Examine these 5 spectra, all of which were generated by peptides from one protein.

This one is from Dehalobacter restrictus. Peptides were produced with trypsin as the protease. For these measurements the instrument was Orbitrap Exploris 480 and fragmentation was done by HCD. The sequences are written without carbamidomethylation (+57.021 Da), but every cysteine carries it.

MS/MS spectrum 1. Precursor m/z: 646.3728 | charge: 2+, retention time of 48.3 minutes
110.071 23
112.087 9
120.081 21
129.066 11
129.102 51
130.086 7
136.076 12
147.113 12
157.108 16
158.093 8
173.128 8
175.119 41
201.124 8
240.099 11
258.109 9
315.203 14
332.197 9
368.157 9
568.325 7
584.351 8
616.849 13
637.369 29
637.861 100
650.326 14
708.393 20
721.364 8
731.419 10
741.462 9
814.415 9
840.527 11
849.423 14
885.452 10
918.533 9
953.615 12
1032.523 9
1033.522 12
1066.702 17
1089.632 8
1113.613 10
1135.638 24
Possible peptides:
- RPGHIFPLQAR | 99%
Assigned peaks: 637.861 p-NH3 2+; 175.119 y1; 637.369 p-H2O 2+; 1135.638 y10; 110.071 Imm-H; 120.081 Imm-F; 708.393 b6; 157.108 y1-H2O; 731.419 y6; 918.533 b8; 112.087 Imm-R-NH3; 584.351 y5; 158.093 y1-NH3; 568.325 y10 2+

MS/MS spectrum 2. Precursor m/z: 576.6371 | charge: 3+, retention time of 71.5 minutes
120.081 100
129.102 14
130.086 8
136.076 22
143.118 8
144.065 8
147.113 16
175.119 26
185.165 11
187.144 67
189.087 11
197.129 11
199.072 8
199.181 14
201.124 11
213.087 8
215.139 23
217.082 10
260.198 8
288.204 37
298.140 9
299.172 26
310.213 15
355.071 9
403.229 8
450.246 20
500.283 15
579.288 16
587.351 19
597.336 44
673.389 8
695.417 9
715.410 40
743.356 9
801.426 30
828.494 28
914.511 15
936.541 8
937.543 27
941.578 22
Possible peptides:
- DTVEANLALGFPPDLR | 99%
Assigned peaks: 120.081 Imm-F; 597.336 y5; 288.204 y2; 801.426 y7; 175.119 y1; 299.172 y5 2+; 500.283 y4; 914.511 y8; 201.124 TV internal; 189.087 a2; 217.082 b2; 298.140 b3-H2O; 743.356 b7; 213.087 PD internal; 403.229 y3; 199.072 b2-H2O

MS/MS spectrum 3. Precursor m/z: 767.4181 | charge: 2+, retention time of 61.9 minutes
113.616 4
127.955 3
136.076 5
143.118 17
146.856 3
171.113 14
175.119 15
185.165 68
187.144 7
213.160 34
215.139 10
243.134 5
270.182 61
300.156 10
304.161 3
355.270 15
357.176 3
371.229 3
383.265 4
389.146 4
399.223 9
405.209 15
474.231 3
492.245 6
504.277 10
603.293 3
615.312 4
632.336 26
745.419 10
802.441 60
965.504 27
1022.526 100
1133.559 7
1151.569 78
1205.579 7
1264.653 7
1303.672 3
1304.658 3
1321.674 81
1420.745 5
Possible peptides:
- IVGLEGYGIQVTER | 99%
Assigned peaks: 1022.526 y9; 1321.674 y12; 1151.569 y10; 185.165 a2; 270.182 b3; 802.441 y7; 213.160 b2; 965.504 y8; 632.336 y5; 143.118 GL-CO internal; 355.270 a4; 405.209 y3; 175.119 y1; 171.113 GL internal; 504.277 y4; 745.419 y6; 300.156 GLE internal; 215.139 LE-CO internal; 399.223 VGLE internal; 1264.653 y11; 1133.559 y10-H2O; 243.134 LE internal; 1420.745 y13; 136.076 Imm-Y; 383.265 b4; 615.312 y5-NH3; 304.161 y2; 357.176 GLEG internal; 1304.658 y12-NH3; 1303.672 y12-H2O

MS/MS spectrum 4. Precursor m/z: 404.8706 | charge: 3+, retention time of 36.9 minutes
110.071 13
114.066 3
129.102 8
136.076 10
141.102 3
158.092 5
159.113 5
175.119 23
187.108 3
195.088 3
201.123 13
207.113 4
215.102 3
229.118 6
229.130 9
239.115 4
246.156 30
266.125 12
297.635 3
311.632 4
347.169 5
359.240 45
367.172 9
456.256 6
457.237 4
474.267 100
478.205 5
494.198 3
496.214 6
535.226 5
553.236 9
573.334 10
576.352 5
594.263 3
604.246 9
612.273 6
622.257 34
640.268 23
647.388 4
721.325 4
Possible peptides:
- AGHTEGSVDLAR | 99%
Assigned peaks: 474.267 y4; 359.240 y3; 622.257 b7-H2O; 246.156 y2; 640.268 b7; 175.119 y1; 110.071 Imm-H; 201.123 DL-CO internal; 266.125 b3; 573.334 y5; 553.236 b6; 367.172 b4; 229.130 y2-NH3; 496.214 b5; 456.256 y4-H2O; 612.273 a7; 229.118 DL internal; 478.205 b5-H2O; 159.113 SV-CO internal; 535.226 b6-H2O; 158.092 y1-NH3; 721.325 b8-H2O; 311.632 b7-H2O 2+; 239.115 HT internal; 457.237 y4-NH3; 195.088 GH internal; 187.108 SV internal; 215.102 VD internal

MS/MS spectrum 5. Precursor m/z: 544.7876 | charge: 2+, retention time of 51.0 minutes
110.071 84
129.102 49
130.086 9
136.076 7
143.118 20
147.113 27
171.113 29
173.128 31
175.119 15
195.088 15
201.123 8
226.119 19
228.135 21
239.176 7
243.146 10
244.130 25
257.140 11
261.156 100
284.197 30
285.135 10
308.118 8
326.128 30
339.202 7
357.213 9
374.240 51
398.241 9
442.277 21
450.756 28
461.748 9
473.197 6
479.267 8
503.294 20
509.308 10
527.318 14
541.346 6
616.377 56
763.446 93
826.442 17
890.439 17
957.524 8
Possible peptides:
- MGHFLTNIR | 99%
Assigned peaks: 763.446 y6; 110.071 Imm-H; 616.377 y5; 326.128 b3; 450.756 y7 2+; 503.294 y4; 175.119 y1; 243.146 y4-H2O 2+; 479.267 y8 2+; 308.118 b3-H2O; 957.524 y8; 473.197 b4

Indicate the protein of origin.
Riboflavin biosynthesis protein RibBA (ribBA, A0A857DHS9).

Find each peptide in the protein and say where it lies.
RPGHIFPLQAR (127-137), AGHTEGSVDLAR (145-156), DTVEANLALGFPPDLR (320-335), IVGLEGYGIQVTER (362-375), MGHFLTNIR (397-405).

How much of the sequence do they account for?
Of 405 residues, they cover 62 (15%).